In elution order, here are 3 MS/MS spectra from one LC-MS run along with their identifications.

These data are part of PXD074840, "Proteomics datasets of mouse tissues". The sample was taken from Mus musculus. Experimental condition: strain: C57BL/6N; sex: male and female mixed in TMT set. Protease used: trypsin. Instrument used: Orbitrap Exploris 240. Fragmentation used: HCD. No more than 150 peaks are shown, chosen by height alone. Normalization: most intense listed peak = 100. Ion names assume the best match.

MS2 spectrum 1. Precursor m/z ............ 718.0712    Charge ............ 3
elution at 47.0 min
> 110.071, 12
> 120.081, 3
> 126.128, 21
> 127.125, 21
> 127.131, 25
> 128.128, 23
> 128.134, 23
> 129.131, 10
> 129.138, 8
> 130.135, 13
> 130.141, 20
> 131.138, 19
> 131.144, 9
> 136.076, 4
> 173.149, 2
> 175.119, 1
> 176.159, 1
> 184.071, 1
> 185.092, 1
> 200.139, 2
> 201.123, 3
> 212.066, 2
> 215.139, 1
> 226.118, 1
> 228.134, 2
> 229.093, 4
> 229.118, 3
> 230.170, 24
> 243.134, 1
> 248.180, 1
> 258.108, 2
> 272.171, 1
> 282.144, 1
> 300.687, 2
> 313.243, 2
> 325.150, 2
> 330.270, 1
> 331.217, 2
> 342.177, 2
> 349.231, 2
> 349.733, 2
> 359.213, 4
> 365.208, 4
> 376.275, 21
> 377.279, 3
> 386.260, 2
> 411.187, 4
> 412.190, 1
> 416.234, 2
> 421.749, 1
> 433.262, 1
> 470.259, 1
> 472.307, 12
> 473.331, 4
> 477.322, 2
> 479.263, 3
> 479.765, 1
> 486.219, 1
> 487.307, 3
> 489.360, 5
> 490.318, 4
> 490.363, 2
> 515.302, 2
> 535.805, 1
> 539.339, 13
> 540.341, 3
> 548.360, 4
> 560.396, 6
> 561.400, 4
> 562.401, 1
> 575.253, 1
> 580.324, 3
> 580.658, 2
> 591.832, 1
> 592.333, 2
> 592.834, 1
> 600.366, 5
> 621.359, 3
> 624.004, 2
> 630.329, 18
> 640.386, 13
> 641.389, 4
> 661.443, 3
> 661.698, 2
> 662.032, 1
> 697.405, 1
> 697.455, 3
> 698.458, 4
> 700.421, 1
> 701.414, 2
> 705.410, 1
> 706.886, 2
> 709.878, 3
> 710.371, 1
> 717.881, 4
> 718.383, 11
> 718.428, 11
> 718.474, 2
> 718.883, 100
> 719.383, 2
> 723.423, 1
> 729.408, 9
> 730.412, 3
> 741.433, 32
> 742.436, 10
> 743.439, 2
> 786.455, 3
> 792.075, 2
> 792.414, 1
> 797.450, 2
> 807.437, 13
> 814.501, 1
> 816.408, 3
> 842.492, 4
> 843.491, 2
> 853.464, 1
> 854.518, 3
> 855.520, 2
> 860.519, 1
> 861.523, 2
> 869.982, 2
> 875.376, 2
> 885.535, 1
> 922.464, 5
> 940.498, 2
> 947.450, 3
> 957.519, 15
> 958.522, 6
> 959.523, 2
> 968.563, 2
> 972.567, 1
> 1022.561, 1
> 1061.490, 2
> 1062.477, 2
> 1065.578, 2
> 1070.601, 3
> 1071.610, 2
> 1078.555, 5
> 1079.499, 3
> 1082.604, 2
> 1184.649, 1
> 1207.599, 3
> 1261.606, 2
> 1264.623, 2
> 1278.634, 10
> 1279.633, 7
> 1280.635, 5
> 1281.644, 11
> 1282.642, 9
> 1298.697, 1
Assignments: 741.433 y(4)+, 127.131 reporter, 230.170 whole tag, 128.134 reporter, 128.128 reporter, 126.128 reporter, 127.125 reporter, 376.275 y(1)+, 130.141 reporter, 131.138 reporter, 957.519 b(6)+, 130.135 reporter, 807.437 b(12)++, 640.386 y(3)+, 539.339 y(2)+, 472.307 b(2)+, 129.131 reporter, 742.436 y(4)+ isotope, 131.144 reporter, 729.408 b(4)+, 129.138 reporter, 958.522 b(6)+ isotope, 600.366 b(3)+, 641.389 y(3)+ isotope, 842.492 b(5)+, 229.093 internal NN, 365.208 b(4)++, 136.076 imm. Y, 854.518 y(5)+, 201.123 internal LD-CO, 377.279 y(1)+ isotope, 540.341 y(2)+ isotope, 730.412 b(4)+ isotope, 1070.601 b(7)+, 479.263 b(6)++, 229.118 internal LD, 342.177 internal INN, 701.414 a(4)+, 843.491 b(5)+ isotope, 940.498 b(6)-NH3+, 228.134 internal IN, 968.563 y(6)+, 300.687 b(3)++, 1082.604 y(7)+, 200.139 internal IN-CO, 1065.578 y(7)-NH3+, 258.108 internal QE, 743.439 y(4)+ 2nd isotope, 1071.610 b(7)+ isotope, 855.520 y(5)+ isotope, 959.523 b(6)+ 2nd isotope, 1184.649 b(8)+, 243.134 internal EL, 535.805 b(7)++, 486.219 internal QELD, 723.423 y(4)-H2O+, 215.139 internal IT, 814.501 a(5)+, 1298.697 b(9)+, 470.259 b(6)-H2O++, 479.765 b(6)++ isotope, 421.749 b(5)++
Match: NK[+229.1629]QELDINNITTYK[+229.1629], 99%
Formula: C89[13C]8H160N22[15N]2O30 | Theoretical neutral mass: 2151.1941 Da | Matched intensity: 55% | Protein: Calbindin (Calb1, P12658)

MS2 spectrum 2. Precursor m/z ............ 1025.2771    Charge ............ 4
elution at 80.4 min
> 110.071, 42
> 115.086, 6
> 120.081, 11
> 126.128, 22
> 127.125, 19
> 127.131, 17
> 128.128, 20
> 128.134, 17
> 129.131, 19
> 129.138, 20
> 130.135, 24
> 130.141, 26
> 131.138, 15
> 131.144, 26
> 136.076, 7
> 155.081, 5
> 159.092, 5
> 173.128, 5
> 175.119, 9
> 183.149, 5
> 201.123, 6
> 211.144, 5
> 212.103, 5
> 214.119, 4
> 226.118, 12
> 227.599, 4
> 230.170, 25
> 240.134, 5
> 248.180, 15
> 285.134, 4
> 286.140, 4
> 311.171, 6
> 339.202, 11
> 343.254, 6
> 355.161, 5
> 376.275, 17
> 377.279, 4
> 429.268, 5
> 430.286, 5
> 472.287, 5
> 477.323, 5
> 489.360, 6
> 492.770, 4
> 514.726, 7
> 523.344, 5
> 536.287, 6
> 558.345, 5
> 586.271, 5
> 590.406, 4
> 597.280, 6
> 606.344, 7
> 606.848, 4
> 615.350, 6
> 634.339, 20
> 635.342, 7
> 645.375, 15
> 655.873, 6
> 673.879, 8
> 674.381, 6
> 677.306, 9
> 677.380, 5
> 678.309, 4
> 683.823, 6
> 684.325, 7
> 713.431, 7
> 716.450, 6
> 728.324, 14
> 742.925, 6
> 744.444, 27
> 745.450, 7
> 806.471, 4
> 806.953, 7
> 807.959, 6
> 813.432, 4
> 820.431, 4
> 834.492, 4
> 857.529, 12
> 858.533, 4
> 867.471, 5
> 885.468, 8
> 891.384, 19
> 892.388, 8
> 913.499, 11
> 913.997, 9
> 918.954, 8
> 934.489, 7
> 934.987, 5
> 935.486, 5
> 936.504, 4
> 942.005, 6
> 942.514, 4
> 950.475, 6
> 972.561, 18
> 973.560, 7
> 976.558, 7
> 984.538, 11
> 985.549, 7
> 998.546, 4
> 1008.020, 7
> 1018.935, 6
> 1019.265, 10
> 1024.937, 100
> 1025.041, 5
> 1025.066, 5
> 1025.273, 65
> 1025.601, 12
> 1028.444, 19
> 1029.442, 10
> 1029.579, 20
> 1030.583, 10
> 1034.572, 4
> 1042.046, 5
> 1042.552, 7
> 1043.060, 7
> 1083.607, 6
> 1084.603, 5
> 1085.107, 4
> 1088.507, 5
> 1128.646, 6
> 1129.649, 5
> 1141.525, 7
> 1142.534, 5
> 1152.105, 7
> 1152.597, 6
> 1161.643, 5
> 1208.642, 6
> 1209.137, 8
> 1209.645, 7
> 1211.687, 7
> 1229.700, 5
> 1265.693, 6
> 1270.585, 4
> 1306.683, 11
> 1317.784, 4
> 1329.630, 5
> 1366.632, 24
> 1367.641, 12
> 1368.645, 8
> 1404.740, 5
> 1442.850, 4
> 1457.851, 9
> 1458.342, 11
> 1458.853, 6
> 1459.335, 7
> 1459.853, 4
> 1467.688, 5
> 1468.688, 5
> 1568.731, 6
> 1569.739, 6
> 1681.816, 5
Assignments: 110.071 imm. H, 744.444 b(5)+, 130.141 reporter, 131.144 reporter, 230.170 whole tag, 1366.632 y(10)+, 130.135 reporter, 126.128 reporter, 128.128 reporter, 1029.579 b(8)+, 129.138 reporter, 127.125 reporter, 129.131 reporter, 891.384 y(6)+, 1028.444 y(7)+, 972.561 b(7)+, 128.134 reporter, 127.131 reporter, 645.375 b(4)+, 131.138 reporter, 728.324 y(5)+, 857.529 b(6)+, 226.118 internal PQ, 1367.641 y(10)+ isotope, 339.202 internal PQL, 120.081 imm. F, 984.538 b(17)++, 1029.442 y(7)+ isotope, 1030.583 b(8)+ isotope, 175.119 y(1)+, 1368.645 y(10)+ 2nd isotope, 892.388 y(6)+ isotope, 1209.137 b(21)++ isotope, 1209.645 b(21)++ 2nd isotope, 1211.687 b(10)-H2O+, 1152.105 b(20)++, 514.726 y(7)++, 973.560 b(7)+ isotope, 745.450 b(5)+ isotope, 136.076 imm. Y, 684.325 y(10)++ isotope, 1043.060 b(18)++ 2nd isotope, 1141.525 y(8)+, 1042.552 b(18)++ isotope, 1208.642 b(21)++, 343.254 b(1)+, 1569.739 y(12)+ isotope, 597.280 y(4)+, 683.823 y(10)++, 1568.731 y(12)+, 1152.597 b(20)++ isotope, 1128.646 b(9)+, 716.450 a(5)+, 201.123 internal VT, 429.268 internal LLTT, 1042.046 b(18)++, 1468.688 y(11)+ isotope, 1229.700 b(10)+, 1467.688 y(11)+, 1142.534 y(8)+ isotope, 430.286 b(2)+, 1681.816 y(13)+, 558.345 b(3)+, 1129.649 b(9)+ isotope, 173.128 internal VT-CO, 286.140 internal IDG, 285.134 internal FH, 858.533 b(6)+ isotope
Match: [+229.1629]-LSQSVIDGVTVLGGQFHDYGLLTTPQLHYMVYC[+57.0215]R at M+1, 99%
Formula: C182[13C]4H287N46[15N]O53S2 | Theoretical neutral mass: 4096.0753 Da | Matched intensity: 54% | Protein: Phosphoacetylglucosamine mutase (Pgm3, Q9CYR6)

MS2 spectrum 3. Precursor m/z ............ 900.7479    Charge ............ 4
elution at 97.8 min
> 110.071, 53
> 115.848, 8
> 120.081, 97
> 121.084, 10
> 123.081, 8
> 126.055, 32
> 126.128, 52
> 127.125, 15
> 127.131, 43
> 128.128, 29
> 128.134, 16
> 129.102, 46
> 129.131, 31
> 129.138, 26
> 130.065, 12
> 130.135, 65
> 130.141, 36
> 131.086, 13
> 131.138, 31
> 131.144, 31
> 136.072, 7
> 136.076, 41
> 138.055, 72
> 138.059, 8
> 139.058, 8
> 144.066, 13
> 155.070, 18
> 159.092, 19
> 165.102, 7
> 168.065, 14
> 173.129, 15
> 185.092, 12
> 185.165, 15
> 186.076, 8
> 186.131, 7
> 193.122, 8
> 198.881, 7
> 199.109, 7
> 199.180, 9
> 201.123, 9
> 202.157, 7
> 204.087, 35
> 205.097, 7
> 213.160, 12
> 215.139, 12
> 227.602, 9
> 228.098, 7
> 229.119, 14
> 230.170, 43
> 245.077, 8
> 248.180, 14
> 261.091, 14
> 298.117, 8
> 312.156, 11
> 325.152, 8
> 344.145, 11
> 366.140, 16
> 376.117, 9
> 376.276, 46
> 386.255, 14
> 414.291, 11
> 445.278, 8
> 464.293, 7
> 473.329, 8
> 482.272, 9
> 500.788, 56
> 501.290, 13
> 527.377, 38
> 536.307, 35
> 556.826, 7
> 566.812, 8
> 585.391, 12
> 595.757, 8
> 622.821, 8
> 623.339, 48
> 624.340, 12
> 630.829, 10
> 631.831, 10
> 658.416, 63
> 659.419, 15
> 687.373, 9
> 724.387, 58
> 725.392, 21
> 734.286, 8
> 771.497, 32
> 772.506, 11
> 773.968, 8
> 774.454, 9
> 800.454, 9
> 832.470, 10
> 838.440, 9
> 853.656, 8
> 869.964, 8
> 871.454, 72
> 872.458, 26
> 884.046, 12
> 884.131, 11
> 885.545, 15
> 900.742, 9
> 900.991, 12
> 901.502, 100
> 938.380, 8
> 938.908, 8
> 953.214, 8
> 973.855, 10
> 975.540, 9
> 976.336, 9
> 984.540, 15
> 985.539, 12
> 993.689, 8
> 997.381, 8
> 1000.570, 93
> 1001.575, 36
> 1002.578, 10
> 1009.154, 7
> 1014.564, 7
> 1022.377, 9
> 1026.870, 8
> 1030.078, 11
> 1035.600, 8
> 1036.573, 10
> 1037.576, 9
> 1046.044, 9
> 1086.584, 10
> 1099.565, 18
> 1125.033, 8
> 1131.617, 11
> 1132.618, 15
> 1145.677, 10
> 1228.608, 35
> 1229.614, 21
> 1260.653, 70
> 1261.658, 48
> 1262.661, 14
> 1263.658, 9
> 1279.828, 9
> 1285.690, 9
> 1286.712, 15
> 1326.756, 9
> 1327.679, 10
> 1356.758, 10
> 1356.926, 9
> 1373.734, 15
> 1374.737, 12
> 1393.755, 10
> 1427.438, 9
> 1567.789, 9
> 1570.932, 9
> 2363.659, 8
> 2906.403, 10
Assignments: 120.081 imm. F, 1000.570 b(7)+, 1260.653 b(9)+, 130.135 reporter, 658.416 b(4)+, 126.128 reporter, 1261.658 b(9)+ isotope, 376.276 y(1)+, 230.170 whole tag, 127.131 reporter, 527.377 b(3)+, 130.141 reporter, 1001.575 b(7)+ isotope, 771.497 b(5)+, 131.144 reporter, 129.131 reporter, 131.138 reporter, 128.128 reporter, 129.138 reporter, 128.134 reporter, 127.125 reporter, 885.545 b(6)+, 1132.618 b(8)+ isotope, 659.419 b(4)+ isotope, 1373.734 b(10)+, 1262.661 b(9)+ 2nd isotope, 1374.737 b(10)+ isotope, 585.391 y(3)-H2O+, 344.145 internal VED, 1131.617 b(8)+, 414.291 b(2)+, 772.506 b(5)+ isotope, 121.084 imm. F isotope, 1002.578 b(7)+ 2nd isotope, 1263.658 b(9)+ 3rd isotope, 376.117 internal DME
Match: [+229.1629]-LALMLNDMELVEDIFTSC[+57.0215]K[+229.1629]DVVVQK[+229.1629] at M+2, 90%
Formula: C151[13C]12H272N33[15N]3O47S3 | Theoretical neutral mass: 3596.9476 Da | Matched intensity: 39% | Protein: 26S proteasome non-ATPase regulatory subunit 2 (Psmd2, Q8VDM4)